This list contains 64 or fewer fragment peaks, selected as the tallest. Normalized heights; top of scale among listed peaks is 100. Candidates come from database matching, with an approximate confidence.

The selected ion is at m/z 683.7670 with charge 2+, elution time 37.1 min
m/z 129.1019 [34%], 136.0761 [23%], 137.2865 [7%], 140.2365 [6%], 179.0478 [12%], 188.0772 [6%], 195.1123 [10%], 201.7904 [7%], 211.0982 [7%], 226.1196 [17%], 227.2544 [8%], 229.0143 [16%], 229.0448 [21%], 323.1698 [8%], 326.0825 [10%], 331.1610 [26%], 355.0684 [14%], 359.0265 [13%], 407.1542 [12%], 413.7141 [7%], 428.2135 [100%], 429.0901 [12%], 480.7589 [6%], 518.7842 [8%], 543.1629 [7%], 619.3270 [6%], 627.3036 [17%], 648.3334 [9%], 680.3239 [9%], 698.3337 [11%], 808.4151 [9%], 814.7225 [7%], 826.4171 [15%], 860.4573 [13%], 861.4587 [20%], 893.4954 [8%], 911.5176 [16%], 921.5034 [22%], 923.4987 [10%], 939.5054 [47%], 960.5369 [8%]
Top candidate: KFYEGTADEM(ox)C(cam) (tentative)
Observed mass: 1365.519 Da
Peaks accounted for:
136.0761  imm(Y)
179.0478  y(1)
326.0825  y(2)

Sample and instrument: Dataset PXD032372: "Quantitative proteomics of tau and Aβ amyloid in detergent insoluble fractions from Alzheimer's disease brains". Source species: Homo sapiens. Sample conditions: material: frontal cortex; clinical group: Alzheimer's disease. Cleaved with Lys-N. Mass spectrometer: Orbitrap Eclipse. Fragmentation method: HCD.